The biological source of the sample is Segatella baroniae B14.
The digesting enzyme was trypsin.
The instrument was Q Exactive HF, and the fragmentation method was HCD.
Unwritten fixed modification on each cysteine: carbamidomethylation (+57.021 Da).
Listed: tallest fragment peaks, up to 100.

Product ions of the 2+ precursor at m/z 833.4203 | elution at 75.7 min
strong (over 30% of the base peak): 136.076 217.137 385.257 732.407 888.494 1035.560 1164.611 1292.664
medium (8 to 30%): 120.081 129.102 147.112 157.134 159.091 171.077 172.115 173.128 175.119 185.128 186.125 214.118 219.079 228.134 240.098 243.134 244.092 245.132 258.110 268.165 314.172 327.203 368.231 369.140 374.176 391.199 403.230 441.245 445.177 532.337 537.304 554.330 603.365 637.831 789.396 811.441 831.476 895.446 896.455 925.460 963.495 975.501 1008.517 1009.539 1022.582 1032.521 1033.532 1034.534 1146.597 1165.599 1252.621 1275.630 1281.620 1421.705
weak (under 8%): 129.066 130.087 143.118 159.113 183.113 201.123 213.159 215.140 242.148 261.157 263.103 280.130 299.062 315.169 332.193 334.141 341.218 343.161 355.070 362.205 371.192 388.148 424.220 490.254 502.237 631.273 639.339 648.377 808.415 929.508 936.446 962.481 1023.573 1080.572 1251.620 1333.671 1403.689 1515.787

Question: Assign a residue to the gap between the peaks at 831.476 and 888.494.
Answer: Subtraction gives 57.018, which matches the residue mass of glycine (G) (57.021).

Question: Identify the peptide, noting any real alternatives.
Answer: MLEQEFGVEAFPIR
Confidence: secure, 99%

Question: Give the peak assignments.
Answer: 175.119: y1; 385.257: y3; 603.365: y5; 732.407: y6; 831.476: y7; 888.494: y8; 1035.560: y9; 1164.611: y10; 1292.664: y11; 1421.705: y12; 245.132: b2; 374.176: b3; 502.237: b4; 631.273: b5; 368.231: y3-NH3; 1146.597: y10-H2O; 1275.630: y11-NH3; 637.831: y11-H2O^2+; 1403.689: y12-H2O; 217.137: a2; 215.140: internal LE-CO; 240.098: internal EQ-H2O; 243.134: internal LE; 258.110: internal EQ; 334.141: internal EFG; 371.192: internal LEQ; 120.081: Imm-F

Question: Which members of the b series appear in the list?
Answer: b2, b3, b4 and b5.

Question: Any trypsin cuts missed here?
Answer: The peptide contains none.

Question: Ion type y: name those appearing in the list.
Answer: y1, y3, y5, y6, y7, y8, y9, y10, y11 and y12.

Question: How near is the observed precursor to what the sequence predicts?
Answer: Expected m/z 833.4189; deviation +1.7 ppm.